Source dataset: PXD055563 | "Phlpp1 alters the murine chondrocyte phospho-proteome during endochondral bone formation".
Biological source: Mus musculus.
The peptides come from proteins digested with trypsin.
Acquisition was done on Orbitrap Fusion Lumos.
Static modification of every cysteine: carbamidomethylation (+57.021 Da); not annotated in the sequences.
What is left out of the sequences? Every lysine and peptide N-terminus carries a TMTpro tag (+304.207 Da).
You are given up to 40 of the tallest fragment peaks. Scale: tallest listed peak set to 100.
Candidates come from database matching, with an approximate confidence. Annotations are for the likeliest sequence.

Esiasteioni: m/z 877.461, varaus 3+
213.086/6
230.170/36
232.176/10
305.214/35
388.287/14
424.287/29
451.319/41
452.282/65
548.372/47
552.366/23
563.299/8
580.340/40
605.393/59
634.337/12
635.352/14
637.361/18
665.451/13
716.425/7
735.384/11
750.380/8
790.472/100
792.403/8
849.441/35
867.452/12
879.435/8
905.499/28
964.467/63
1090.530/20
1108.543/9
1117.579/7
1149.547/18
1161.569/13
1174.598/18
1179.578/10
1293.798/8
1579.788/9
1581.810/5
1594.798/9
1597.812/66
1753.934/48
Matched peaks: 451.319: y1, 552.366: y2, 665.451: y3, 563.299: b2, 634.337: b3, 735.384: b4, 792.403: b5, 879.435: b6, 1108.543: b8, 1179.578: b9, 452.282: y5-18^2, 1090.530: b8-18, 1161.569: b9-18, 305.214: cleaved tag
Call: EEATGSQTAAQTETQQLTK [0.99]
Modified residues: only the fixed ones
Calculated monoisotopic mass: 2629.3692 Da
Share of listed intensity explained: 28%
Cleavages seen: 10 of 18
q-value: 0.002
Source protein: FXYD domain-containing ion transport regulator 5 (Fxyd5, P97808)
Location: 64-82
Taxon: Mus musculus
Observed mass: 2629.361 Da
Residues whose order the peaks leave open: E1-E2, Q7-T8, A10-Q16